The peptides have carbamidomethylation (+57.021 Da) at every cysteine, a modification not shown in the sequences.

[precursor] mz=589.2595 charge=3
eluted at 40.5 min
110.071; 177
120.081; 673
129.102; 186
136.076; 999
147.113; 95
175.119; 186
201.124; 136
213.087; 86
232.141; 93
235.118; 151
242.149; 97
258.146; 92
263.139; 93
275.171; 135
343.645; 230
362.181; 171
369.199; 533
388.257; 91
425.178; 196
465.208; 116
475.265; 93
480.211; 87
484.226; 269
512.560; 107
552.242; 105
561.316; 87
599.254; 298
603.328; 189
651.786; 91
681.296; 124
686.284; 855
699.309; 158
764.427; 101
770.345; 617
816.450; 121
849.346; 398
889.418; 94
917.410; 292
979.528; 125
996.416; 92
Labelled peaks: 175.119 is y1 +R | 232.141 is y2 +G | 369.199 is y3 +H | 484.226 is y4 +D | 599.254 is y5 +D | 686.284 is y6 +S | 343.645 is y6++ | 849.346 is y7 +Y | 425.178 is y7++ | 996.416 is y8 +F | 480.211 is y12+++ | 512.560 is y13+++ +P | 465.208 is b4 | 552.242 is b5 +S | 699.309 is b6 +F | 770.345 is b7 +A | 917.410 is b8 +F | 213.087 is b2-H2O | 681.296 is b6-H2O | 889.418 is a8 | 235.118 is int PH | 110.071 is imm H | 120.081 is imm F | 136.076 is imm Y
Possible identities:
* [Acetyl]-TSPHSFAFYSDDHGR (very high, 99%)
PTMs: acetylation on the N-terminus
Molecular formula: C78H104N22O26
Calculated mass: 1764.7492 Da
Mass error: +4.2 ppm
Backbone bonds with an ion: 13 of 14
Taxon: Homo sapiens
Precursor neutral mass: 1764.757 Da

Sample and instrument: Derived from Homo sapiens. The digestion used trypsin. How were the ions fragmented? By HCD.